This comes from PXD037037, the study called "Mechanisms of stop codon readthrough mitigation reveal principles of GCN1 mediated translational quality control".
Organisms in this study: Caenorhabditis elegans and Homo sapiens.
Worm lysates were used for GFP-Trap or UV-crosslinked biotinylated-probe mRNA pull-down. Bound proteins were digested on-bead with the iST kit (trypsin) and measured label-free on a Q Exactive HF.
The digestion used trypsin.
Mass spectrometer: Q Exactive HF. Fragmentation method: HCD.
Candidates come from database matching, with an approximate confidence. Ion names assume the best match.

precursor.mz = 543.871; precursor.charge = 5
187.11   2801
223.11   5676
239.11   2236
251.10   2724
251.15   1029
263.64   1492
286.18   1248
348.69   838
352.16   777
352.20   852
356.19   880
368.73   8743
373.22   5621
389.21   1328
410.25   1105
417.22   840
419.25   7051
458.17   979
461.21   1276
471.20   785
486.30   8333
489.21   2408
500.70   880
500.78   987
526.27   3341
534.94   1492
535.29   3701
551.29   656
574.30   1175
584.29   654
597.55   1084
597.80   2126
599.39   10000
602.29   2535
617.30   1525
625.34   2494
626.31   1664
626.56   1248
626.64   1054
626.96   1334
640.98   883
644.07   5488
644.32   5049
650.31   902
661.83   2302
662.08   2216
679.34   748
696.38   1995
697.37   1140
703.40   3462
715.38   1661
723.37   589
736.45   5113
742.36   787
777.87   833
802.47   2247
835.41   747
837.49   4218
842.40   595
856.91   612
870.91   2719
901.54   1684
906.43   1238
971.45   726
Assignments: 389.21 (y3) | 526.27 (y4) | 263.64 (y4 2+) | 625.34 (y5) | 696.38 (y6) | 348.69 (y6 2+) | 417.22 (y7 2+) | 534.94 (y13 3+)
Proposed sequence: AAADADRLAEEVRQEQEHAVHVDR - fairly high, 90%
Modified residues: none
Molecular formula: C111H179N39O41
Calculated monoisotopic mass: 2714.3121 Da
Matched intensity: 10%
Backbone bonds with an ion: 6 of 23
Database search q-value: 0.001
Protein match: Myosin-1 (myo-1, P02567)
Protein's organism: Caenorhabditis elegans
Measured neutral mass: 2714.319 Da
Order taken from the database: A1-E11, V12-E17, V22-R24